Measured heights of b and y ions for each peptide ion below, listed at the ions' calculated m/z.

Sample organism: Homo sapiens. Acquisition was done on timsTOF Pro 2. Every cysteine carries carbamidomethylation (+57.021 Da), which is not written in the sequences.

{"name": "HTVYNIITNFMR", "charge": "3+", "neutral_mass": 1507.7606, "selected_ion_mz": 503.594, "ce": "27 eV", "m_z": [239.1139, 391.2049, 501.2456, 567.2708, 615.2885, 668.3185, 728.3726, 781.4025], "ab": [366, 105, 767, 999, 494, 779, 534, 831], "assignment": ["b2+", "y6++", "b4+", "y4+", "b5+", "y5+", "b6+", "y6+"]}

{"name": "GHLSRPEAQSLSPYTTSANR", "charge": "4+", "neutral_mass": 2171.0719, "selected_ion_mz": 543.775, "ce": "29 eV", "m_z": [308.1717, 360.1990, 447.2310, 455.2249, 488.7516, 498.7409, 532.2676, 548.2787, 551.3049, 588.8096, 632.3256, 649.3264, 762.8681, 777.4002, 812.3897, 848.4373, 909.4424, 942.4659, 976.4959, 1063.5280, 1176.6119], "ab": [88, 666, 999, 410, 463, 491, 533, 722, 238, 231, 512, 579, 270, 88, 445, 270, 245, 270, 263, 280, 77], "assignment": ["b3+", "y3+", "y4+", "y8++", "b9++", "y9++", "b10++", "y5+", "b5+", "b11++", "b12++", "y6+", "y14++", "b7+", "y7+", "b8+", "y8+", "b18++", "b9+", "b10+", "b11+"]}

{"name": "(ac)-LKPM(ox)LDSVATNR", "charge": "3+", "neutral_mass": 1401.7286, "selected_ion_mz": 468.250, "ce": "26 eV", "m_z": [280.6612, 461.2467, 560.3151, 641.3691, 756.3961, 843.4280], "ab": [92, 999, 632, 785, 428, 622], "assignment": ["y5++", "y4+", "y5+", "b5+", "b6+", "b7+"]}

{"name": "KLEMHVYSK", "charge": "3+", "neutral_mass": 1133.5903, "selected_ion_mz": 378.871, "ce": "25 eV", "m_z": [320.1678, 397.2082, 496.2766, 633.3355, 639.3283, 764.3760, 893.4186], "ab": [999, 894, 666, 727, 394, 754, 245], "assignment": ["b5++", "y3+", "y4+", "y5+", "b5+", "y6+", "y7+"]}

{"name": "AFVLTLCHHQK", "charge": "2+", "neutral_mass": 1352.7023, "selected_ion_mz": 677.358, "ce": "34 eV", "m_z": [318.1812, 532.3130, 549.2892, 709.3199, 822.4039, 923.4516, 1036.5356], "ab": [434, 619, 518, 297, 404, 535, 999], "assignment": ["b3+", "b5+", "y4+", "y5+", "y6+", "y7+", "y8+"]}

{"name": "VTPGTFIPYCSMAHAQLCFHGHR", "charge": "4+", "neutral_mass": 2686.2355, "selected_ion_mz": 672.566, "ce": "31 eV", "m_z": [506.2582, 563.2722, 631.8016, 667.3202, 716.3978, 813.3573, 926.4413, 937.9034, 986.4298, 1042.9718, 1054.5000, 1125.5371, 1262.5959], "ab": [826, 200, 545, 981, 209, 999, 254, 999, 854, 917, 599, 436, 254], "assignment": ["y4+", "y9++", "y10++", "y11++", "b7+", "y6+", "y7+", "y15++", "y16++", "y17++", "y8+", "y9+", "y10+"]}

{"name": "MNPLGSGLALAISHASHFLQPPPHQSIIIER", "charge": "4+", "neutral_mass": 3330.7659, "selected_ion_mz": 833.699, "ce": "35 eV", "m_z": [246.0907, 343.1435, 456.2275, 513.2490, 530.3297, 600.2810, 643.8644, 657.3025, 950.0154, 959.5038, 1092.6160, 1154.1215, 1286.7216], "ab": [934, 950, 491, 696, 794, 573, 565, 704, 385, 999, 82, 770, 590], "assignment": ["b2+", "b3+", "b4+", "b5+", "y4+", "b6+", "y11++", "b7+", "y16++", "b19++", "y9+", "y20++", "y11+"]}

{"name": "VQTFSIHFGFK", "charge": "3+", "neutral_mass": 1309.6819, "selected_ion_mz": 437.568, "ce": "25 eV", "m_z": [498.2711, 635.3300, 748.4141, 835.4461, 982.5145], "ab": [612, 838, 999, 580, 913], "assignment": ["y4+", "y5+", "y6+", "y7+", "y8+"]}

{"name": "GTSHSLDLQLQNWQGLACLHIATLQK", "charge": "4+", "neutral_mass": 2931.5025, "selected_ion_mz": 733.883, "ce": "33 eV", "m_z": [383.1674, 406.2009, 470.2302, 526.7722, 542.3026, 560.3402, 590.8015, 662.8739, 698.3104, 726.9032, 811.3945, 819.9429, 876.9644, 923.5673, 939.4531, 997.5356, 1052.5371, 1083.5979, 1154.6350, 1294.6385, 1324.7406], "ab": [677, 999, 630, 764, 865, 563, 650, 731, 697, 422, 858, 650, 523, 677, 409, 469, 429, 295, 449, 577, 315], "assignment": ["b4+", "b8++", "b9++", "b10++", "y9++", "y5+", "b11++", "y12++", "b7+", "y13++", "b8+", "y14++", "y15++", "y8+", "b9+", "y17++", "b10+", "y9+", "y10+", "b12+", "y12+"]}

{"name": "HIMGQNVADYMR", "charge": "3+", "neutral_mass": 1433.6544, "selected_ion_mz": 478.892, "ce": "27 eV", "m_z": [306.1594, 382.1907, 439.2122, 469.2228, 567.2708, 584.2497, 655.2868, 681.3137, 754.3552, 780.3821, 868.3982], "ab": [252, 398, 389, 575, 376, 310, 999, 579, 323, 177, 385], "assignment": ["y2+", "b3+", "b4+", "y3+", "b5+", "y4+", "y5+", "b6+", "y6+", "b7+", "y7+"]}